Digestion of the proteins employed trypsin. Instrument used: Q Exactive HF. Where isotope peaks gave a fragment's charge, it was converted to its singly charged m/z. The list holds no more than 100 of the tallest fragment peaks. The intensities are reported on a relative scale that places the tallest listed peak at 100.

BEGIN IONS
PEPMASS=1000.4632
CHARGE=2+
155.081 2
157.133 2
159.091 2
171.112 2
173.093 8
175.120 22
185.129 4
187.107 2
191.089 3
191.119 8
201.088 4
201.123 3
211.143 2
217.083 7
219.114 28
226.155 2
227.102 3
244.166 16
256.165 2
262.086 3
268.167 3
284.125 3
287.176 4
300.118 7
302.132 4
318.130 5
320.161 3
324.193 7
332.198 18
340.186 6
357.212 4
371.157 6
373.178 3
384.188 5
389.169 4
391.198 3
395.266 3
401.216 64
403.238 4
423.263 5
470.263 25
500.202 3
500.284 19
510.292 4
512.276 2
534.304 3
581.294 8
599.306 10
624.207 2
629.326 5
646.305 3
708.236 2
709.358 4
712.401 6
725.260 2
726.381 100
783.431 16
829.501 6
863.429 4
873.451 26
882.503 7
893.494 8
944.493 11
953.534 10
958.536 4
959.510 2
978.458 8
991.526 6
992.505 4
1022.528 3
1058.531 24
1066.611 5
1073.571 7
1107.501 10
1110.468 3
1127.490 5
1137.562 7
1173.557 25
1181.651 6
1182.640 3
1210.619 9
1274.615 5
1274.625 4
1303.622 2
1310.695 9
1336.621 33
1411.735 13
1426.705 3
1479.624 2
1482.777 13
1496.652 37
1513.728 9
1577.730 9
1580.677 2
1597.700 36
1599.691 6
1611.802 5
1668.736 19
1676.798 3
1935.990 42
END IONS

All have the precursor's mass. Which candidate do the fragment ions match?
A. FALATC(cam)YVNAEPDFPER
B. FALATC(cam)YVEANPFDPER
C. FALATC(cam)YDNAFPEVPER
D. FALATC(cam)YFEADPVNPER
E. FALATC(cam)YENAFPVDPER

Best fit: C
Matched b and y ions stand at 11 for A, 11 for B, 17 for C, 11 for D and 11 for E.

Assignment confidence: almost certain
Identified fragments:
int(AT-H2O)	155.08
int(AL-CO)	157.13
int(AT)	173.09
y1	175.12
int(AL)	185.13
a2	191.12
b2	219.11
int(PE)	227.10
int(ALA)	256.17
int(TC(cam))	262.09
b3	332.20
int(ALAT)	357.21
y3-NH3	384.19
y3	401.22
b4	403.24
y4	500.28
y5	629.33
b6-H2O	646.31
y6-NH3	709.36
y6	726.38
y7	873.45
y8	944.49
y9	1058.53
b10-NH3	1110.47
b10	1127.49
y10	1173.56
y11	1336.62
y12-NH3	1479.62
y12	1496.65
y13-NH3	1580.68
y13	1597.70
y14	1668.74